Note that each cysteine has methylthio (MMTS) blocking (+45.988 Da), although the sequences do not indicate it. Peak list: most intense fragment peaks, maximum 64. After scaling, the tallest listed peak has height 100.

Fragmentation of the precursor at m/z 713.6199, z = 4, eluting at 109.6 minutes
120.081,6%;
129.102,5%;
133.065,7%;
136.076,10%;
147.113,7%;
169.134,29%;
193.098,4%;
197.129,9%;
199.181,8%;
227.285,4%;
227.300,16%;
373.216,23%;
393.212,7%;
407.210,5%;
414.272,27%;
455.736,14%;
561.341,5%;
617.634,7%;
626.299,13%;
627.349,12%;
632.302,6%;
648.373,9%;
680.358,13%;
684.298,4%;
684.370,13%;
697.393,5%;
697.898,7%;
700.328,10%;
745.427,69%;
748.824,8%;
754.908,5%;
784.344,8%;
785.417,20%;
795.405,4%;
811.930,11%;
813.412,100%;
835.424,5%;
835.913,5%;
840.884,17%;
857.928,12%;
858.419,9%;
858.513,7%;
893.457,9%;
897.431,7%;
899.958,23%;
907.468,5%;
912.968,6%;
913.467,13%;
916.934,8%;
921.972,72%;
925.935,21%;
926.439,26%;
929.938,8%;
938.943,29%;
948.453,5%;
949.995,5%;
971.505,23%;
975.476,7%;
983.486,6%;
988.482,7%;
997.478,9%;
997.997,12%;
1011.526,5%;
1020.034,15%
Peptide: ILREDGEPVGYNDALITVLPSFPGIK + a calcium ion in place of two protons (+37.947 Da) (site open) (0.90)
Observed mass: 2850.450 Da
Fragment matches:
120.081: Imm-F
129.102: y(1)-H2O
136.076: Imm-Y
147.113: y(1)
169.134: int(PV-CO)
197.129: int(PV)
199.181: a(2)
373.216: y(7)²⁺
407.210: b(7)²⁺
414.272: y(4)
455.736: b(8)²⁺
561.341: y(5)
627.349: b(5)
648.373: y(6)
684.370: b(6)
745.427: y(7)
748.824: b(13)²⁺
754.908: y(14)²⁺
784.344: b(14)²⁺
785.417: a(7)
795.405: b(7)-H2O
811.930: y(15)²⁺
813.412: b(7)
840.884: b(15)²⁺
858.513: y(8)
893.457: y(16)²⁺
897.431: b(16)²⁺
912.968: y(17)-H2O²⁺
913.467: y(25)³⁺
921.972: y(17)²⁺
938.943: b(17)-H2O²⁺
971.505: y(18)²⁺
988.482: b(18)-H2O²⁺
997.478: b(18)²⁺
1011.526: y(19)-NH3²⁺
1020.034: y(19)²⁺

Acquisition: Sample source (organism): Arabidopsis thaliana. Conditions of this sample: strain: Col-0; material: seedlings, 7-day-old; extract: streptavidin pull-down of biotinylated proteins, on-bead trypsin digest. Protein cleavage by trypsin. Instrument used: Orbitrap Exploris 480. Fragmentation used: HCD.